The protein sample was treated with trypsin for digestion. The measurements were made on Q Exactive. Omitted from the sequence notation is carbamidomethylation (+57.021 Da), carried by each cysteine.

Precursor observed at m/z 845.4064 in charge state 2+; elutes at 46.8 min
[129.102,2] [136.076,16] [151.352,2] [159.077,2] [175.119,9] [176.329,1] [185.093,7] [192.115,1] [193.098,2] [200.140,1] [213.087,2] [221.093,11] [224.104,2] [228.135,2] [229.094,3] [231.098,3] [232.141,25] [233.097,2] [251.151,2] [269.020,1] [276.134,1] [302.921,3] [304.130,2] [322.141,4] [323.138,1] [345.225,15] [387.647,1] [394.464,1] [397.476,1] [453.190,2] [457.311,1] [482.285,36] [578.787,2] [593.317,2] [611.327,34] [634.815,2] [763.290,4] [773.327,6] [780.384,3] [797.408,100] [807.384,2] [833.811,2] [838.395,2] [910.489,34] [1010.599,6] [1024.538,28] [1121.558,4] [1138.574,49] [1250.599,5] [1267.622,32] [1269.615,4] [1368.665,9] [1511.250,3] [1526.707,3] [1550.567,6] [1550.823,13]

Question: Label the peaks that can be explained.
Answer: y6 at 797.408, y9 at 1138.574, y4 at 482.285, y5 at 611.327, y7 at 910.489, y10 at 1267.622, y8 at 1024.538, y2 at 232.141, immonium Y at 136.076, y3 at 345.225, b2 at 221.093, y1 at 175.119, y11 at 1368.665, y10-NH3 at 1250.599, y9-NH3 at 1121.558, b3 at 322.141, b7-NH3 at 763.290, y6-NH3 at 780.384, internal-NN at 229.094, internal-TE at 231.098, b3-H2O at 304.130, internal-TE-H2O at 213.087, internal-WEH at 453.190, internal-GT at 159.077, a2 at 193.098, internal-HI at 251.151, y5-H2O at 593.317, internal-NI at 228.135, internal-NI-CO at 200.140

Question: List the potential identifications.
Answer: YGTTENNIWEHIGR - almost certain

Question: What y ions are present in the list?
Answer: y1, y2, y3, y4, y5, y6, y7, y8, y9, y10 and y11.

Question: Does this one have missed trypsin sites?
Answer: No.

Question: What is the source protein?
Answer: Uncharacterized protein (FUT82_00250, A0A0B7H3D7, Treponema phagedenis), residues 428 to 441.

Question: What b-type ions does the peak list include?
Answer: b2 and b3.